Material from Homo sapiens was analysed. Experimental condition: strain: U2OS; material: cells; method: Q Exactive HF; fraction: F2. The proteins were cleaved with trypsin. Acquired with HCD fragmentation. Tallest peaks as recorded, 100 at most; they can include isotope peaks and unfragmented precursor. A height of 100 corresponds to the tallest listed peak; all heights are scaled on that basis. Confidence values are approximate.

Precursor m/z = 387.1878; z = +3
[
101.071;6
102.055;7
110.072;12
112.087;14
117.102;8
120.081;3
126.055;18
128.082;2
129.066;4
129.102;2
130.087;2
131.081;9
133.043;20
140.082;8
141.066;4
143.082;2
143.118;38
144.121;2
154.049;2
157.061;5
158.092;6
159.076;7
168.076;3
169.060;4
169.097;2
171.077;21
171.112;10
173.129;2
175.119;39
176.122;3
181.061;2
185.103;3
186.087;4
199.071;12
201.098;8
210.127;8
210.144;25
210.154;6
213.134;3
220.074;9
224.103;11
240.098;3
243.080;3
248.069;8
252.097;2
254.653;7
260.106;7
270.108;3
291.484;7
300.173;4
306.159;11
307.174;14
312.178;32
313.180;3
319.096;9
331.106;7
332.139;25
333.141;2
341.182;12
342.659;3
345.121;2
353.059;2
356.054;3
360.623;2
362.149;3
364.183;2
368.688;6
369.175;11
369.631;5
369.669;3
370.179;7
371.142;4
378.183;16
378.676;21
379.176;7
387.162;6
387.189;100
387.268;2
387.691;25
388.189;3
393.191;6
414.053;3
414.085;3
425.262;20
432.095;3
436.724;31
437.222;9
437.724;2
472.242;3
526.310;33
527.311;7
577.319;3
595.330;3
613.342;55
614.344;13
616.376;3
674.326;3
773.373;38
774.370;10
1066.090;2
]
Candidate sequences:
1. ESAVC(+57.02)STIHR, 0.99
Mods: carbamidomethylation on C5
Elemental formula: C46H78N16O17S
Precursor error: -3.1 ppm
Protein match: Zinc finger protein 518B (ZNF518B, Q9C0D4)
Precursor neutral mass: 1158.542 Da
Labelled peaks: 102.055 -> a1, 110.072 -> imm. H, 112.087 -> imm. R-NH3, 131.081 -> SA-CO internal, 133.043 -> imm. C(cam), 141.066 -> SA-H2O internal, 143.118 -> AV-CO internal, 144.121 -> AV-CO internal 13C, 158.092 -> y1-NH3, 159.076 -> SA internal, 171.112 -> AV internal, 175.119 -> y1, 176.122 -> y1 13C, 199.071 -> b2-H2O, 213.134 -> y3^2, 220.074 -> C(+57.02)S-CO internal, 248.069 -> C(+57.02)S internal, 254.653 -> y4-H2O^2, 260.106 -> VC(+57.02) internal, 270.108 -> b3-H2O, 291.484 -> y7^3, 307.174 -> y5^2, 312.178 -> y2, 313.180 -> y2 13C, 369.175 -> b4-H2O, 378.183 -> y6-H2O^2, 378.676 -> y6-NH3^2, 379.176 -> y6-NH3^2 13C, 387.189 -> p^3, 425.262 -> y3, 436.724 -> y7^2, 437.222 -> y7^2 13C, 437.724 -> y7^2 13C2, 472.242 -> y8^2, 526.310 -> y4, 527.311 -> y4 13C, 595.330 -> y5-H2O, 613.342 -> y5, 614.344 -> y5 13C, 773.373 -> y6, 774.370 -> y6 13C